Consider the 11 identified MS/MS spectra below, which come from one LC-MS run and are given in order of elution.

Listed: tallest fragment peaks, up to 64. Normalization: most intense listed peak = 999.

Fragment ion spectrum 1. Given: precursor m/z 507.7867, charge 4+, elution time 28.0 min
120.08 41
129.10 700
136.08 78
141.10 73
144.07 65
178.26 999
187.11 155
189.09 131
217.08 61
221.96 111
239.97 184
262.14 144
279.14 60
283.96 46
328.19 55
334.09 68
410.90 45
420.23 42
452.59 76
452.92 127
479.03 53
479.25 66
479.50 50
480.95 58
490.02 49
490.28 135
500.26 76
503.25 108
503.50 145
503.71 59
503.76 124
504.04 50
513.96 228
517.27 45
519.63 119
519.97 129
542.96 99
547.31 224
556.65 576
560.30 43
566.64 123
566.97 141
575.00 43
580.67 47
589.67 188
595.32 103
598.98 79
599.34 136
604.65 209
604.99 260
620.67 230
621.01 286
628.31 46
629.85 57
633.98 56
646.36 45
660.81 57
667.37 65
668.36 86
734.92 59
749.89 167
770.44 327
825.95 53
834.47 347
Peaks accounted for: 136.08 (immonium Y), 262.14 (y2), 328.19 (y6-H2O 2+), 420.23 (b10 3+), 452.59 (b11 3+), 490.28 (b12 3+), 513.96 (b13 3+), 556.65 (b14 3+), 560.30 (y5), 589.67 (b15 3+), 629.85 (b10 2+), 734.92 (b12 2+), 770.44 (y7), 825.95 (b14-NH3 2+), 834.47 (b14 2+)
First choice: VYRRHGRAYVPIAQVKD (90%)
Monoisotopic mass: 2027.1177 Da
Order not fixed by the main ion series: V1-V10, K16-D17

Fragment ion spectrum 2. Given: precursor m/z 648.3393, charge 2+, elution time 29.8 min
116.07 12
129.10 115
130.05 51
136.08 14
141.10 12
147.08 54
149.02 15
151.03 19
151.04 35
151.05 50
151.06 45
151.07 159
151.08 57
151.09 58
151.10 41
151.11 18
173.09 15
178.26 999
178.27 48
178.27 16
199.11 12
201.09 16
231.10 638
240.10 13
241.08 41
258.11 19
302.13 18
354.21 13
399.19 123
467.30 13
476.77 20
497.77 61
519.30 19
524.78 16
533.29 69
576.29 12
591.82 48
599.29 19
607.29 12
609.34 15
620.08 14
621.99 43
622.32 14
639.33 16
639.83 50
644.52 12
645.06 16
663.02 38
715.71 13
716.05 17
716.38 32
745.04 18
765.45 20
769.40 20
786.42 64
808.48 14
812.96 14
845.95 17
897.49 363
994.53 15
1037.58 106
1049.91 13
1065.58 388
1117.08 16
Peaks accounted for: 173.09 (a2), 201.09 (b2), 231.10 (y2), 240.10 (b3-H2O), 258.11 (b3), 302.13 (y3), 354.21 (int(GKPA)), 399.19 (y4), 497.77 (b10 2+), 524.78 (b11-NH3 2+), 533.29 (b11 2+), 591.82 (y12 2+), 599.29 (b6), 639.33 (parent-H2O 2+), 639.83 (parent-NH3 2+), 769.40 (b8), 897.49 (b9), 994.53 (b10), 1037.58 (a11), 1065.58 (b11)
First choice: [+42.0106]-ASGNARIGKPAPD (99%)
Monoisotopic mass: 1294.6630 Da
Order not fixed by the main ion series: N4-R6, I7-G8, P12-D13

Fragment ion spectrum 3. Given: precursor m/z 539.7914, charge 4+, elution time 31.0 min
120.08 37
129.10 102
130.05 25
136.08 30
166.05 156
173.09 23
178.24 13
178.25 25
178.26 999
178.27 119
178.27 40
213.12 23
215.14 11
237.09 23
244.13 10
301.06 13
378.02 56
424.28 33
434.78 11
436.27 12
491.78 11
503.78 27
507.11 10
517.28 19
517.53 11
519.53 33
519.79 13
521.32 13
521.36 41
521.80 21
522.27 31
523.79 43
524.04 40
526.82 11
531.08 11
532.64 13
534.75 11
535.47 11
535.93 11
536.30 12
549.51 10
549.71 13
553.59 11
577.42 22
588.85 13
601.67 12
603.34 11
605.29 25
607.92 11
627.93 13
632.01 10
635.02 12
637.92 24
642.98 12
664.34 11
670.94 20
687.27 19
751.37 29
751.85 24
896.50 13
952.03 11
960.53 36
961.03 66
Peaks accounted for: 166.05 (y1), 173.09 (y2-CH4SO), 237.09 (y2), 424.28 (b8 2+), 436.27 (b4), 523.79 (parent-CH4SO 4+), 524.04 (parent-CH4SO 4+ M+1), 588.85 (b11 2+), 896.50 (b17 2+), 960.53 (b19 2+), 961.03 (b19 2+ M+1)
First choice: KAVHKAVLTIDEKGTEAAGAM[+15.9949] (90%)
Monoisotopic mass: 2155.1307 Da
Order not fixed by the main ion series: K1-H4, K5-L8, T9-D11, E12-A17, A18-G19

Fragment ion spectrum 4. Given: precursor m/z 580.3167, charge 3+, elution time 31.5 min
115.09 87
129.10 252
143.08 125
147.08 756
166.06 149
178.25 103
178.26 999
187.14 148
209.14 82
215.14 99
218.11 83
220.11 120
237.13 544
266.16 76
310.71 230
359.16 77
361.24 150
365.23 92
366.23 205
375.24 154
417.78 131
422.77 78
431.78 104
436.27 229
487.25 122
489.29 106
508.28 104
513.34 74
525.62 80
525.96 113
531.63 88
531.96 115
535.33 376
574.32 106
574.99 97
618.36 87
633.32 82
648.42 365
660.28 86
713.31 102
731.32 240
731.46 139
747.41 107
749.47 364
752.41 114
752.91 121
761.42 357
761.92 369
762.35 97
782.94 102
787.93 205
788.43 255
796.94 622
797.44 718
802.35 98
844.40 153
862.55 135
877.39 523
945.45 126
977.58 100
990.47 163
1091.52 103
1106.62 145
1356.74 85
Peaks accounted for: 115.09 (int(AA-CO)), 143.08 (int(AA)), 147.08 (y2), 187.14 (int(LT-CO)), 209.14 (a2), 215.14 (int(LT)), 218.11 (y3), 237.13 (b2), 266.16 (int(HK)), 359.16 (int(GTEA)), 365.23 (b3), 366.23 (b7-H2O 2+), 375.24 (b7 2+), 422.77 (b8-H2O 2+), 431.78 (b8 2+), 436.27 (b4), 489.29 (b9 2+), 535.33 (b5), 574.32 (parent-H2O 3+), 633.32 (y7), 648.42 (b6), 731.46 (b7-H2O), 749.47 (b7), 752.41 (b14-H2O 2+), 752.91 (b14-H2O 2+ M+1), 761.42 (b14 2+), 761.92 (b14 2+ M+1), 787.93 (b15-H2O 2+), 788.43 (b15-H2O 2+ M+1), 796.94 (b15 2+), 797.44 (b15 2+ M+1), 862.55 (b8), 877.39 (y9), 977.58 (b9), 990.47 (y10), 1091.52 (y11), 1106.62 (b10)
First choice: VHKAVLTIDEKGTEAAG (99%)
Monoisotopic mass: 1737.9261 Da
Order not fixed by the main ion series: V1-H2, K11-E14, A16-G17

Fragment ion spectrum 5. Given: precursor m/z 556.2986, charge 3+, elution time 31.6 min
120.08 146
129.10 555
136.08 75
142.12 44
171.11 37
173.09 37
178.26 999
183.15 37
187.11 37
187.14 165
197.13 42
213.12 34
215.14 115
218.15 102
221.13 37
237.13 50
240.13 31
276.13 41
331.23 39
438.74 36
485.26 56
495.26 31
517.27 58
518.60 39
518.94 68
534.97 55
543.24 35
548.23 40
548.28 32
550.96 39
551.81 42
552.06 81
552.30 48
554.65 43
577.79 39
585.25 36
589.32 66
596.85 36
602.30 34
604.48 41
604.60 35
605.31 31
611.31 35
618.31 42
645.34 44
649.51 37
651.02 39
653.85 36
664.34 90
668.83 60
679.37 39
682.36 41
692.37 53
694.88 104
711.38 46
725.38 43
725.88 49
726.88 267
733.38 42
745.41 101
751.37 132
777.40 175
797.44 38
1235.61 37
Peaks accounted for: 120.08 (immonium F), 187.14 (a2), 197.13 (b2-H2O), 215.14 (b2), 218.15 (y2), 331.23 (y3), 495.26 (b8-H2O 2+), 518.60 (y13 3+), 518.94 (y13 3+ M+1), 534.97 (parent-CH4SO 3+), 589.32 (y5), 668.83 (b11 2+), 694.88 (y12-CH4SO 2+), 725.38 (b12 2+), 725.88 (b12 2+ M+1), 726.88 (y12 2+), 745.41 (y13-CH4SO 2+), 777.40 (y13 2+)
First choice: LTFQM[+15.9949]KKNAEELKA (90%)
Monoisotopic mass: 1665.8760 Da
Order not fixed by the main ion series: F3-A9, K13-A14

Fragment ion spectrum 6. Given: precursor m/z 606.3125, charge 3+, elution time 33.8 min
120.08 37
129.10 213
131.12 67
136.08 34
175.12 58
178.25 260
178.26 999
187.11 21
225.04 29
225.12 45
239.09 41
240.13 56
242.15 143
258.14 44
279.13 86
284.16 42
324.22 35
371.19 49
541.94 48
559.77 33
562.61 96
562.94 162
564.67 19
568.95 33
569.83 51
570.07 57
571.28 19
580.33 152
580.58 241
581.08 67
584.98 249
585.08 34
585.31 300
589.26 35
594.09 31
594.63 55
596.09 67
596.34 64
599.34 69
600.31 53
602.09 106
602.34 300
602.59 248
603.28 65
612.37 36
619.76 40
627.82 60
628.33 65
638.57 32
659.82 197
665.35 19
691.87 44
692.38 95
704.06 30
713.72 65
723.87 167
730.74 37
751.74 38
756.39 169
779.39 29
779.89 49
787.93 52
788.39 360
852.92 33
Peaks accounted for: 175.12 (y1), 225.12 (b2-NH3), 242.15 (b2), 371.19 (b3), 559.77 (y9 2+), 571.28 (y10-CH4SO 2+), 584.98 (parent-CH4SO 3+), 585.31 (parent-CH4SO 3+ M+1), 600.31 (parent-H2O 3+), 603.28 (y10 2+), 612.37 (b5), 627.82 (y11-CH4SO 2+), 628.33 (y11-CH4SO 2+ M+1), 659.82 (y11 2+), 691.87 (y12-CH4SO 2+), 723.87 (y12 2+), 756.39 (y13-CH4SO 2+), 779.39 (y13-H2O 2+), 779.89 (y13-H2O 2+ M+1), 788.39 (y13 2+)
First choice: LQEKLSPLGEEM[+15.9949]RDR (90%)
Monoisotopic mass: 1815.9149 Da
Order not fixed by the main ion series: L1-Q2, P7-D14

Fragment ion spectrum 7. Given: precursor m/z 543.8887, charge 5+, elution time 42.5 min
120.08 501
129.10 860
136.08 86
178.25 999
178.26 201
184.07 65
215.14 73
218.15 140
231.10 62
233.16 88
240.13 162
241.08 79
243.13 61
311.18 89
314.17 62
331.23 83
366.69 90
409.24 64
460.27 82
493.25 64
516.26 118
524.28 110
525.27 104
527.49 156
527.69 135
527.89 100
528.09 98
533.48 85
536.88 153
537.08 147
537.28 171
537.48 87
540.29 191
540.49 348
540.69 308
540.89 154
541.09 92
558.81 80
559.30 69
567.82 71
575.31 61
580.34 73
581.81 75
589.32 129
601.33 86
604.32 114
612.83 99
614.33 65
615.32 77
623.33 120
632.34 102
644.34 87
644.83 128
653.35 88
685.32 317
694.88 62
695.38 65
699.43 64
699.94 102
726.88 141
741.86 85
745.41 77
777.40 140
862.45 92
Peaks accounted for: 120.08 (immonium F), 218.15 (y2), 240.13 (b2-H2O), 331.23 (y3), 366.69 (b6-H2O 2+), 460.27 (y4), 493.25 (int(LNHQ)), 516.26 (b9-H2O 2+), 525.27 (b9 2+), 540.29 (parent-H2O 5+), 540.49 (parent-NH3 5+), 540.69 (parent-NH3 5+ M+1), 540.89 (parent-NH3 5+ M+2), 541.09 (parent-NH3 5+ M+3), 575.31 (y15 3+), 581.81 (b10 2+), 589.32 (y5), 604.32 (b5-H2O), 623.33 (b11-H2O 2+), 632.34 (b11 2+), 644.34 (y11-H2O 2+), 644.83 (y11-NH3 2+), 653.35 (y11 2+), 694.88 (y12-CH4SO 2+), 695.38 (y12-CH4SO 2+ M+1), 726.88 (y12 2+), 777.40 (y13 2+), 862.45 (y15 2+)
First choice: EKLNHQLEGLTFQM[+15.9949]KKNAEELKA (90%)
Monoisotopic mass: 2714.4062 Da
Order not fixed by the main ion series: E1-E8, Q13-A18, K22-A23

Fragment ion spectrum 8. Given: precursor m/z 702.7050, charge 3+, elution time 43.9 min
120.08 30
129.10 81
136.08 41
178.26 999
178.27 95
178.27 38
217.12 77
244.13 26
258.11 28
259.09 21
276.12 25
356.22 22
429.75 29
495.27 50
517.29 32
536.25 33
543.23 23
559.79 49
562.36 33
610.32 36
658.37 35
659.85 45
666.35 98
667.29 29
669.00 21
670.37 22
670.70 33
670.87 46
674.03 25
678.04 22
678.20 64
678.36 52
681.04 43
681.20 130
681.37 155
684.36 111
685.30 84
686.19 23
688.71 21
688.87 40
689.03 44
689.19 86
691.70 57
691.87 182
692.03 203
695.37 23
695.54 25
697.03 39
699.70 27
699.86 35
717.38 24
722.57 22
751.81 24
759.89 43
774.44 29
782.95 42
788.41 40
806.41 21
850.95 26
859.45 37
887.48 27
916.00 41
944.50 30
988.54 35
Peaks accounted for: 120.08 (immonium F), 258.11 (y2-H2O), 259.09 (y2-NH3), 276.12 (y2), 356.22 (b6 2+), 429.75 (b7 2+), 495.27 (b8 2+), 559.79 (b9 2+), 610.32 (b10 2+), 659.85 (b11 2+), 695.37 (b12 2+), 697.03 (parent-NH3 3+), 717.38 (y6), 759.89 (b13 2+), 788.41 (y7), 850.95 (b15-NH3 2+), 859.45 (b15 2+), 887.48 (y8), 916.00 (b16 2+), 988.54 (y9)
First choice: SRKNPKFMETVAEKALQE (99%)
Monoisotopic mass: 2105.0939 Da
Order not fixed by the main ion series: S1-K6, K14-A15, Q17-E18

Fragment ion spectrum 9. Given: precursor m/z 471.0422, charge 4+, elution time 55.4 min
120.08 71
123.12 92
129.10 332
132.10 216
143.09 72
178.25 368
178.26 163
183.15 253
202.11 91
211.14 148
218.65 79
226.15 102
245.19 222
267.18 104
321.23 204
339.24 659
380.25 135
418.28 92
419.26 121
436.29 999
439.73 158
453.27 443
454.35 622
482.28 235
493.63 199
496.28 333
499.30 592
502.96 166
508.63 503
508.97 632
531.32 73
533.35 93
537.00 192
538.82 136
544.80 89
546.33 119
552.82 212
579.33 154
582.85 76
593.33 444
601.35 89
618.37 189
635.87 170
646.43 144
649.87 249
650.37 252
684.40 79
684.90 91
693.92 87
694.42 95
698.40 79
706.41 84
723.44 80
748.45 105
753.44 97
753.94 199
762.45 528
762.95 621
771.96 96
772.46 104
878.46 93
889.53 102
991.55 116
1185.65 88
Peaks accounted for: 120.08 (immonium F), 132.10 (y1), 183.15 (int(PL-CO)), 211.14 (int(PL)), 218.65 (b4 2+), 226.15 (b2), 245.19 (y2), 267.18 (b5 2+), 321.23 (b3-H2O), 339.24 (b3), 418.28 (b4-H2O), 419.26 (b4-NH3), 436.29 (b4), 508.63 (b14 3+), 508.97 (b14 3+ M+1), 533.35 (b5), 546.33 (b15 3+), 582.85 (y10 2+), 618.37 (y11 2+), 646.43 (b6), 684.90 (b13-H2O 2+), 693.92 (b13 2+), 694.42 (b13 2+ M+1), 723.44 (y13 2+), 753.44 (b14-H2O 2+), 753.94 (b14-NH3 2+), 762.45 (b14 2+), 762.95 (b14 2+ M+1), 771.96 (y14 2+), 772.46 (y14 2+ M+1), 889.53 (y8)
First choice: KPLPPLAFKHTVGHIIL (99%)
Monoisotopic mass: 1880.1400 Da
Order not fixed by the main ion series: K1-P2, F8-K9, H10-G13

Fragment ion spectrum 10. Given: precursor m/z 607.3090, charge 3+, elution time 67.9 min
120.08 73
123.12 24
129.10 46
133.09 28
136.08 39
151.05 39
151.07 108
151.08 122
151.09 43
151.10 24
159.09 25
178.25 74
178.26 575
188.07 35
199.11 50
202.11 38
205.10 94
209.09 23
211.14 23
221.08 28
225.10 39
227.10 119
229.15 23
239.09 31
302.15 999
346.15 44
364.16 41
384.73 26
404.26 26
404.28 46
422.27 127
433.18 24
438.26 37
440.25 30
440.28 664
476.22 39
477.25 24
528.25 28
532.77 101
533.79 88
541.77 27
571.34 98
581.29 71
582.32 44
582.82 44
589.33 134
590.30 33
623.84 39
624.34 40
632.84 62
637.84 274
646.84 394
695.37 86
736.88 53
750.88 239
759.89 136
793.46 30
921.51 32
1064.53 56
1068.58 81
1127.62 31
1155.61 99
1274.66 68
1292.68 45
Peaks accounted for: 120.08 (immonium F), 159.09 (immonium W), 199.11 (a2), 205.10 (y1), 209.09 (b2-H2O), 211.14 (int(LP)), 225.10 (int(HS)), 227.10 (b2), 302.15 (y2), 346.15 (b3-H2O), 364.16 (b3), 433.18 (b4-H2O), 476.22 (b8-H2O 2+), 528.25 (y4), 532.77 (b9-H2O 2+), 541.77 (b9 2+), 581.29 (b10-H2O 2+), 590.30 (b10 2+), 637.84 (b11-H2O 2+), 646.84 (b11 2+), 695.37 (b12 2+), 750.88 (b13-H2O 2+), 759.89 (b13 2+), 1064.53 (b9-H2O), 1274.66 (b11-H2O), 1292.68 (b11)
First choice: EPHSFQSRLPLPEPW (99%)
Monoisotopic mass: 1818.9053 Da
Order not fixed by the main ion series: E1-P2, S4-L9

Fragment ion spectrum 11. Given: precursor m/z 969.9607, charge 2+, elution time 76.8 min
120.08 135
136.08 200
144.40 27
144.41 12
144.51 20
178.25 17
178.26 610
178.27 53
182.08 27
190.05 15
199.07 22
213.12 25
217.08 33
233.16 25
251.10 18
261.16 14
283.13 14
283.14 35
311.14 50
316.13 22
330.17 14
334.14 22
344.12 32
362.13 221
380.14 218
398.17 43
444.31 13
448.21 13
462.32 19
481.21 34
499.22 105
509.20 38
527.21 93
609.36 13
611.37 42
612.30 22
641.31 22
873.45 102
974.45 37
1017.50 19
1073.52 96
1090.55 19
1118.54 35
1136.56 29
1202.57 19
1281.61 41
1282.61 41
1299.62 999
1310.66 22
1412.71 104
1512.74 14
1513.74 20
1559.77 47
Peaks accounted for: 120.08 (immonium F), 136.08 (immonium Y), 182.08 (y1), 199.07 (b2-H2O), 217.08 (b2), 233.16 (int(FI-CO)), 251.10 (int(SY)), 261.16 (int(FI)), 283.13 (y2), 283.14 (int(YF-CO)), 311.14 (int(YF)), 362.13 (b3-H2O), 380.14 (b3), 398.17 (int(SYF)), 499.22 (a4), 509.20 (b4-H2O), 527.21 (b4), 641.31 (y11-H2O 2+), 974.45 (y8), 1073.52 (y9), 1202.57 (y10), 1281.61 (y11-H2O), 1282.61 (y11-H2O M+1), 1299.62 (y11), 1412.71 (y12), 1512.74 (b12), 1513.74 (b12 M+1), 1559.77 (y13)
First choice: ESYFIPEVRIYDSGTY (99%)
Monoisotopic mass: 1937.9047 Da
Order not fixed by the main ion series: E1-S2, R9-D12, S13-G14

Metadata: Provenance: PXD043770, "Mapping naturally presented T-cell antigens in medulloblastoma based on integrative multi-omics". Sampled organism(s): Homo sapiens. The sample: material: brain tumor tissue; clinical group: medulloblastoma; extract: HLA class II immunoprecipitation (Tü39 and L243). There was no protease digestion in this experiment. Fragment spectra were generated by HCD and measured on Orbitrap Fusion Lumos.